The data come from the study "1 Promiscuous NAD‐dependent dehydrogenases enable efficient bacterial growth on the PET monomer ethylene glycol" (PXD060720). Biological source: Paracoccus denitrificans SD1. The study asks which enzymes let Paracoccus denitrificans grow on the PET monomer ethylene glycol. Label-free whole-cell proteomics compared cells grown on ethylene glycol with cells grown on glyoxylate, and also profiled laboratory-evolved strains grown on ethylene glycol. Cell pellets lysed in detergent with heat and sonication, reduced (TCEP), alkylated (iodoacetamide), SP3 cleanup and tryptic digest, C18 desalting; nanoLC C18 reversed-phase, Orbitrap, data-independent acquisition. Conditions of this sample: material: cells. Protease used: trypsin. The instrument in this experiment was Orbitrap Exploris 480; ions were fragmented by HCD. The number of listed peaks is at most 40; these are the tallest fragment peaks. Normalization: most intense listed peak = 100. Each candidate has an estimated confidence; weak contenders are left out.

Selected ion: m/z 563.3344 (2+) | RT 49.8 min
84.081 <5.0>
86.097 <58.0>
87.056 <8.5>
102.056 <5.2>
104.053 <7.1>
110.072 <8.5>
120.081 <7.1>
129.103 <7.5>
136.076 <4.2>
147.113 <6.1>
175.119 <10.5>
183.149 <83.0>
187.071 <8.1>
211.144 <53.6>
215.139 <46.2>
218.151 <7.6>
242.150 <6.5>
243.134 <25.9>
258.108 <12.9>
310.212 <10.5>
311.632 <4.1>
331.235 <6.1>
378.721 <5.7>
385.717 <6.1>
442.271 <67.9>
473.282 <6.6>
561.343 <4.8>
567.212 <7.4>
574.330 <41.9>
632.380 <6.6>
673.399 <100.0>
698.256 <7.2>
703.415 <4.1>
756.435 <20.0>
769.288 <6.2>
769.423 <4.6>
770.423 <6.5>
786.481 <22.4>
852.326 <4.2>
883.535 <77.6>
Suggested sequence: LEPIVTNAIR (prob. 0.99)
Modified residues: none
Formula: C50H88N14O15
Share of listed intensity explained: 78%
Peak identities:
84.081 <5.0> unknown
86.097 <58.0> L/I immonium
87.056 <8.5> N immonium
102.056 <5.2> E immonium
104.053 <7.1> unknown
110.072 <8.5> unknown
120.081 <7.1> unknown
129.103 <7.5> unknown
136.076 <4.2> unknown
147.113 <6.1> unknown
175.119 <10.5> y1
183.149 <83.0> int PI-CO
187.071 <8.1> unknown
211.144 <53.6> int PI
215.139 <46.2> a2
218.151 <7.6> unknown
242.150 <6.5> unknown
243.134 <25.9> b2
258.108 <12.9> unknown
310.212 <10.5> int PIV
311.632 <4.1> unknown
331.235 <6.1> unknown
378.721 <5.7> unknown
385.717 <6.1> unknown
442.271 <67.9> y8++
473.282 <6.6> y4
561.343 <4.8> unknown
567.212 <7.4> unknown
574.330 <41.9> y5
632.380 <6.6> unknown
673.399 <100.0> y6
698.256 <7.2> unknown
703.415 <4.1> unknown
756.435 <20.0> unknown
769.288 <6.2> unknown
769.423 <4.6> unknown
770.423 <6.5> unknown
786.481 <22.4> y7
852.326 <4.2> unknown
883.535 <77.6> y8